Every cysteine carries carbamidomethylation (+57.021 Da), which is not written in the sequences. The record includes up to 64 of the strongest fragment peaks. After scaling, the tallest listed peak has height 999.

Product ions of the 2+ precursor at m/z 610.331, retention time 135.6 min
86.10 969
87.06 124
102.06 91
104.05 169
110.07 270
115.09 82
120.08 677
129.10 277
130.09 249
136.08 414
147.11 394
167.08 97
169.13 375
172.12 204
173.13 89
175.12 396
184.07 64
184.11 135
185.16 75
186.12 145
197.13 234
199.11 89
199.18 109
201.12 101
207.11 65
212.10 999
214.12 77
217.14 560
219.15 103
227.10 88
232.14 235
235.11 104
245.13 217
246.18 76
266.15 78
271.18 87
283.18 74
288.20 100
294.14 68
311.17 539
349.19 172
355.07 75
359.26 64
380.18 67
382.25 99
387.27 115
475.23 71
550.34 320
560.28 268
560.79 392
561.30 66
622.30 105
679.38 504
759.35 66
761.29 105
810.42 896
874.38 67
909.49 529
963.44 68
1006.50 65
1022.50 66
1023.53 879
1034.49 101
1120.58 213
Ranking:
* VPNVMEYVIR [0.99]
PTMs: none | Explained intensity: 61% | Bonds covered: 9 of 9 | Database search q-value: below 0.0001 | From protein: GST N-terminal domain-containing protein (faxc-1, Q9NA74) | Location: 235-244 | Species: Caenorhabditis elegans | Neutral mass: 1218.647 Da
What each peak is:
86.10 969 imm. L/I
87.06 124 imm. N
102.06 91 imm. E
104.05 169 imm. M
110.07 270 ?
115.09 82 ?
120.08 677 ?
129.10 277 ?
130.09 249 ?
136.08 414 imm. Y
147.11 394 ?
167.08 97 ?
169.13 375 a2
172.12 204 ?
173.13 89 ?
175.12 396 y1
184.07 64 ?
184.11 135 int(PN-CO)
185.16 75 ?
186.12 145 int(NV-CO)
197.13 234 b2
199.11 89 ?
199.18 109 ?
201.12 101 ?
207.11 65 ?
212.10 999 int(PN)
214.12 77 int(NV)
217.14 560 ?
219.15 103 ?
227.10 88 ?
232.14 235 ?
235.11 104 ?
245.13 217 ?
246.18 76 ?
266.15 78 ?
271.18 87 y2-NH3
283.18 74 a3
288.20 100 y2
294.14 68 b3-NH3
311.17 539 b3
349.19 172 ?
355.07 75 ?
359.26 64 ?
380.18 67 ?
382.25 99 ?
387.27 115 y3
475.23 71 ?
550.34 320 y4
560.28 268 ?
560.79 392 y9++
561.30 66 ?
622.30 105 ?
679.38 504 y5
759.35 66 ?
761.29 105 ?
810.42 896 y6
874.38 67 ?
909.49 529 y7
963.44 68 ?
1006.50 65 y8-NH3
1022.50 66 ?
1023.53 879 y8
1034.49 101 ?
1120.58 213 y9
Probable co-eluting peptide: MIVFSTDAGFHFAGDGR [z=3] - y2 232.14, b2 245.13, y5 475.23, y6 622.30, y7 759.35, y9 963.44

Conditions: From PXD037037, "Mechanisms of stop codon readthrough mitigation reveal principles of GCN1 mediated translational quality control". Organisms in this study: Caenorhabditis elegans and Homo sapiens. The digestion used trypsin. Instrument used: Q Exactive HF. Fragmentation used: HCD.